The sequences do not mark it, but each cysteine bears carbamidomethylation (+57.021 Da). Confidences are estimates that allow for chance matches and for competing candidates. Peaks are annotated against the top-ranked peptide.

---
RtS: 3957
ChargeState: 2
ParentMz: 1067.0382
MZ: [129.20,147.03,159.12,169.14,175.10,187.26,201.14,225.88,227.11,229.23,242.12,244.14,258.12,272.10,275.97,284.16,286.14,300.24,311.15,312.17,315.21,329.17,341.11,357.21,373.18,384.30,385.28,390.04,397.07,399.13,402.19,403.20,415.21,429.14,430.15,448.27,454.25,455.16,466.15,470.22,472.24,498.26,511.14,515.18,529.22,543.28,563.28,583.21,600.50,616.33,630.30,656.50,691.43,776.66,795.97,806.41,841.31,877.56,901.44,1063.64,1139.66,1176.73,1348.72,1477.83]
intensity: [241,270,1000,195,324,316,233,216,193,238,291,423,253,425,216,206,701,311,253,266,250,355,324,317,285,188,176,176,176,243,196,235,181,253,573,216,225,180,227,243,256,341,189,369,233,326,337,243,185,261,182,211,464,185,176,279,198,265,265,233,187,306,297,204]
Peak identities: 147.03 y1 +K, 448.27 y4 +VTT, 563.28 y5 +D, 691.43 y6 +K, 806.41 y7 +D, 877.56 y8 +A, 1063.64 y10 +SV, 1176.73 y11 +L, 1348.72 y13 +GD, 1477.83 y14 +E, 795.97 y15 2+ +L, 229.23 b2 +LD, 286.14 b3 +G, 357.21 b4 +A, 543.28 b5 +W, 656.50 b6 +L, 129.20 y1-H2O, 201.14 a2, 258.12 a3, 329.17 a4, 159.12 W immonium
Top candidate: LDGAWLEGDLSVADKDVTTK 99%
Mods: none; Chemical formula: C93H149N23O34; Calculated monoisotopic mass: 2132.0637 Da; Matched intensity: 39%; Cleavages seen: 14 of 19; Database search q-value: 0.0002; From protein: Protein AHNAK2 (AHNAK2, Q8IVF2)

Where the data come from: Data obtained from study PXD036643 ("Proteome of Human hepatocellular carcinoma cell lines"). Sample origin: Homo sapiens. Experimental condition: run type: fraction series; strain: HCCLM3; material: cultured cells; health: hepatocellular carcinoma; medium: DMEM with 10% fetal bovine serum; extract: whole-cell lysate tryptic peptides, high-pH reversed-phase fractionated; fraction: 3. Protease for the digest: trypsin. Recorded with HCD fragmentation (instrument: Q Exactive HF). Fragment tolerance: 0.5 m/z.